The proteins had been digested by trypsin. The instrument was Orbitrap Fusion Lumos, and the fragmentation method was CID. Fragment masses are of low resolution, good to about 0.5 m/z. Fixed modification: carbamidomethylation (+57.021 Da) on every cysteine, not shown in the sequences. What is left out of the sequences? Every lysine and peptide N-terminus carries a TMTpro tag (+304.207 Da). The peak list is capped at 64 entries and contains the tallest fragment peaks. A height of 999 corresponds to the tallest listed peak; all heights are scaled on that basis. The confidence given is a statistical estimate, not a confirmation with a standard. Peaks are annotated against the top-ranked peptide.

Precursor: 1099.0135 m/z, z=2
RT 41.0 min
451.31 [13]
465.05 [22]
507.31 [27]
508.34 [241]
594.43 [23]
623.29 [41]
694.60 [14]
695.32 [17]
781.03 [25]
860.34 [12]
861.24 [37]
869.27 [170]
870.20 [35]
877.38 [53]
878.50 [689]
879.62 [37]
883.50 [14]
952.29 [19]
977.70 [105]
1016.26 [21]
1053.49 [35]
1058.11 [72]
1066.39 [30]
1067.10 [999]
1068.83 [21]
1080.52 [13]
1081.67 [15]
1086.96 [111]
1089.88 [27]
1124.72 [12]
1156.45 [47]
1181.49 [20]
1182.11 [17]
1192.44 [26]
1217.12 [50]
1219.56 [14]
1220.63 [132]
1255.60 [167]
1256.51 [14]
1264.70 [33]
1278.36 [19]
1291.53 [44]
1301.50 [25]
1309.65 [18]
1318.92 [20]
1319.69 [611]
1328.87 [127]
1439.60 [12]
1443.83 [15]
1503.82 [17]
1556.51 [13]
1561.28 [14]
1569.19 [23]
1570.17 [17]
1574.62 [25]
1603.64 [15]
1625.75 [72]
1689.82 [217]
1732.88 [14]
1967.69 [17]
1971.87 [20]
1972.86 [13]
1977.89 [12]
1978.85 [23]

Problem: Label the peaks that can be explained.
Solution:
mz,ion
508.34,y2 +GK
623.29,y3 +D
878.50,y6 +PSA
977.70,y7 +V
1328.87,y10 +M(ox)GF
594.43,b2 +CE
869.27,b4 +CD
1016.26,b5 +M(ox)
1220.63,b7 +GF
1319.69,b8 +V
1574.62,b11 +PSA
1689.82,b12 +D
1301.50,b8-H2O
1291.53,a8
870.20,b4 isotope
879.62,y6 isotope

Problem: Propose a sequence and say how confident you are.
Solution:
#1 CECDM(ox)GFVPSADGK: 99%

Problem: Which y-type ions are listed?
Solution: y2, y3, y6, y7 and y10.

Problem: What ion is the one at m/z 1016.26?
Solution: Identity of m/z 1016.26: b5 - the first 5 residues (CECDM), charge 1+.

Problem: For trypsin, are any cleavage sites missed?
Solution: None were missed.

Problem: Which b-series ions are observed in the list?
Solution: b2, b4, b5, b7, b8, b11 and b12.